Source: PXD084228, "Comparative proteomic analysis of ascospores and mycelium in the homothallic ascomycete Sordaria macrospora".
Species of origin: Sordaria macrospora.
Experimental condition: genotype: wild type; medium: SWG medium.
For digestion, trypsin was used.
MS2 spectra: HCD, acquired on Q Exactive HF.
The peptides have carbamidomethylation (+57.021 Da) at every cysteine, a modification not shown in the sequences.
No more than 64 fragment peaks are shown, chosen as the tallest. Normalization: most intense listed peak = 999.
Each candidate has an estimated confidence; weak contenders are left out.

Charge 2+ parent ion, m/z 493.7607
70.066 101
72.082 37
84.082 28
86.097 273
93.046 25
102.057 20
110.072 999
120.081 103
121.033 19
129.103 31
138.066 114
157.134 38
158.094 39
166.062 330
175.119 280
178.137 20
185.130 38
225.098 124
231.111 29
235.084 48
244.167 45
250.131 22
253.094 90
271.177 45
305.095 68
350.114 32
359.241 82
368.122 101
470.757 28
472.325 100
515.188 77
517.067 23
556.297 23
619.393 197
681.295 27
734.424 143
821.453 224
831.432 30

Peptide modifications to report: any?
Yes. Modification entry: formylation on the N-terminus.

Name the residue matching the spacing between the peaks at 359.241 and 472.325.
Taking the difference yields 113.084, in agreement with leucine or isoleucine (L/I), residue mass 113.084.

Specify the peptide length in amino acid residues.
8 amino acid residues.

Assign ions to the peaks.
ion	m/z
y1 +R	175.12
y3 +AI	359.24
y4 +L	472.33
y5 +F	619.39
y6 +D	734.42
y7 +S	821.45
b1 +(+27.99)-H	166.06
b2 +S	253.09
b3 +D	368.12
b4 +F	515.19
y1-NH3	158.09
y2-NH3	271.18
b2-H2O	235.08
b3-H2O	350.11
b6-H2O	681.30
a1	138.07
a2	225.10
internal-LA-CO	157.13
internal-LA	185.13
Imm-L/I	86.10
Imm-H	110.07
Imm-F	120.08

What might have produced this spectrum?
(+27.99)-HSDFLAIR
Assignment confidence: high

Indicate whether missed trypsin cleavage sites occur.
No missed cleavages.

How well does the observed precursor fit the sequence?
Expected m/z 493.7563; deviation +8.8 ppm.

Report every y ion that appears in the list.
y1, y3, y4, y5, y6 and y7.